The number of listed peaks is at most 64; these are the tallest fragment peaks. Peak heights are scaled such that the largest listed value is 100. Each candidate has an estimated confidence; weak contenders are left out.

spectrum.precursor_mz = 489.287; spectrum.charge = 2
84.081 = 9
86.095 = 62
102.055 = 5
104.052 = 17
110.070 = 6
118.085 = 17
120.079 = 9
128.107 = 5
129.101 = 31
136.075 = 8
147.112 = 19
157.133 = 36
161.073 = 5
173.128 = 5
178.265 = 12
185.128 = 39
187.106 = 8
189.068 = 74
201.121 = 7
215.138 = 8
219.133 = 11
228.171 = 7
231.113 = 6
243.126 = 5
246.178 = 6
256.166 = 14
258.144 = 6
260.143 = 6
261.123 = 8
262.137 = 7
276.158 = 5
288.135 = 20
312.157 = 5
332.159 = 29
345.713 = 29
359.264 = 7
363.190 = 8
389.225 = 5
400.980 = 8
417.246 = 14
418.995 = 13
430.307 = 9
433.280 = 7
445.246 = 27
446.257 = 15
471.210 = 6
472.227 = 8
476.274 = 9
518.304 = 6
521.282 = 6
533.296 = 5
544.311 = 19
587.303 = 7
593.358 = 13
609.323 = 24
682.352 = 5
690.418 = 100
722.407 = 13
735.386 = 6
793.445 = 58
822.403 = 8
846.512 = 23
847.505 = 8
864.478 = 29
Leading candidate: LAALYGLEK
Certainty: almost certain, 99%
Could also be: none in contention
Elemental formula: C46H76N10O13
Monoisotopic mass: 976.5593 Da
Matched intensity: 38%
Bonds covered: 7 of 8
Precursor neutral mass: 976.559 Da
Order not shown by the fragments: G6-L7
Ions assigned: 84.081 [imm. K-NH3], 86.095 [imm. L/I], 102.055 [imm. E], 129.101 [y1-H2O], 136.075 [imm. Y], 147.112 [y1], 157.133 [a2], 185.128 [b2], 228.171 [a3], 256.166 [b3], 258.144 [y2-H2O], 276.158 [y2], 446.257 [y4], 609.323 [y5], 722.407 [y6], 793.445 [y7], 864.478 [y8]

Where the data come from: Recorded for this sample: organism: Saccharomyces cerevisiae. Proteins were subjected to digestion with trypsin. Ion dissociation was performed by HCD.